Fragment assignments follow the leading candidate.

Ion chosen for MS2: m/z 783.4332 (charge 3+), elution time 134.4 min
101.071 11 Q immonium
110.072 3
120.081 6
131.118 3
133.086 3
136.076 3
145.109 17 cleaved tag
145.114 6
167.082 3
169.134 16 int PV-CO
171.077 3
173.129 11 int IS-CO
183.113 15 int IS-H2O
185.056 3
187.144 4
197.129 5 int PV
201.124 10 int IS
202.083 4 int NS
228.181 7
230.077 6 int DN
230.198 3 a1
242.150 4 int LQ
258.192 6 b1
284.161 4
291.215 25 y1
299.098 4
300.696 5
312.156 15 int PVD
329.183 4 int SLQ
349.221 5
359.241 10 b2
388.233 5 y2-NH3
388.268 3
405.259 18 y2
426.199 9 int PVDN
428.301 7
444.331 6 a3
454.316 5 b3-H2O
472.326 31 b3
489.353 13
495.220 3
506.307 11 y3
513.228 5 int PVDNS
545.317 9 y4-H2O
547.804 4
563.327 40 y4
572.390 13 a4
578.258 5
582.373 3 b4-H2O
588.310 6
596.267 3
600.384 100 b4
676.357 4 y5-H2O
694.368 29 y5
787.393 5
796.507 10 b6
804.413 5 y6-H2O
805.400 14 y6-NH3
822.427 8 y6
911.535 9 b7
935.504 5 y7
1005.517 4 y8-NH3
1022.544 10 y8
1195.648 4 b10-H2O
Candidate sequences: {"(+144.10)-LTLQPVDNSTISLQMGTNK(+144.10)": 0.99}
Monoisotopic mass: 2347.2661 Da | Precursor mass error: +5.0 ppm | Share of listed intensity explained: 82% | Bond coverage: 14 of 18 | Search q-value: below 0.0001 | Organism: Mus musculus | Measured neutral mass: 2347.278 Da | Order taken from the database: P5-V6, N8-I11

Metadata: The origin of the sample is Mus musculus. The sample: material: primary astrocytes; extract: singly phosphorylated peptides; fraction: 2. Enzyme: trypsin. What were the spectra measured on? Q Exactive.